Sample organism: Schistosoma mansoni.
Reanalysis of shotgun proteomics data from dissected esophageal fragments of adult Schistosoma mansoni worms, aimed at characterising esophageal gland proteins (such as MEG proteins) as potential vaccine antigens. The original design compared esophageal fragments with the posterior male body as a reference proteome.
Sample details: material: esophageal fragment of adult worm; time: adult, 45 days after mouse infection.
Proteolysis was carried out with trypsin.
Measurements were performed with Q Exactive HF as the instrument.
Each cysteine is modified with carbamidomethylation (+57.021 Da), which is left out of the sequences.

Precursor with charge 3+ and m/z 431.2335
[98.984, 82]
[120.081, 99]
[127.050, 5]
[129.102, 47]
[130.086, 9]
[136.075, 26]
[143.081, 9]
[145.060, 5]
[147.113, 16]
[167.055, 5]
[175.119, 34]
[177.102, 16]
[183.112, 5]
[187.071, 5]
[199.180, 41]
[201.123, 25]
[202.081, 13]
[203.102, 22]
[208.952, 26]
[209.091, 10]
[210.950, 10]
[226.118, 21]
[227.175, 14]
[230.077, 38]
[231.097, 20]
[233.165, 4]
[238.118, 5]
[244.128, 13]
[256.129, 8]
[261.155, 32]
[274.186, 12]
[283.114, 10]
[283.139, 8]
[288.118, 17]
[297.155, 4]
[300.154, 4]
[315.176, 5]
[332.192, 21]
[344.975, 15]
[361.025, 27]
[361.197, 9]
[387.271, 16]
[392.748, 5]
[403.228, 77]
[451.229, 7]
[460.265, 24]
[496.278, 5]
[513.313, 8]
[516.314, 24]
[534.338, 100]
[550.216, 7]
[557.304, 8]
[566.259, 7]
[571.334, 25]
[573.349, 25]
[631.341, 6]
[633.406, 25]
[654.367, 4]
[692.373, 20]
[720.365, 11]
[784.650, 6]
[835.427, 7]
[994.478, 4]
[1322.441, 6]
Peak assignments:
120.081,Imm-F
403.228,y4
129.102,y1-H2O
199.180,a2
261.155,y2
516.314,y5
332.192,y3
288.118,int TEG
147.113,y1
227.175,b2
244.128,y2-NH3
130.086,y1-NH3
835.427,y8
631.341,y6
496.278,b5-H2O
300.154,int DIA
Rank 1: LITEGFDIAANK
Posterior probability: 99%
Other possibilities: none in contention
PTMs: none | Error: -2.5 ppm | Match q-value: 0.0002 | Protein's organism: Schistosoma mansoni | Order not fixed by the main ion series: T3-E4, G5-F6
Another precursor seems to contribute: VRDVSYLVWR/3 at m/z 431.57, with y1 175.119, y2 361.197, y3 460.265, b5 557.304, y4 573.349, b6 720.365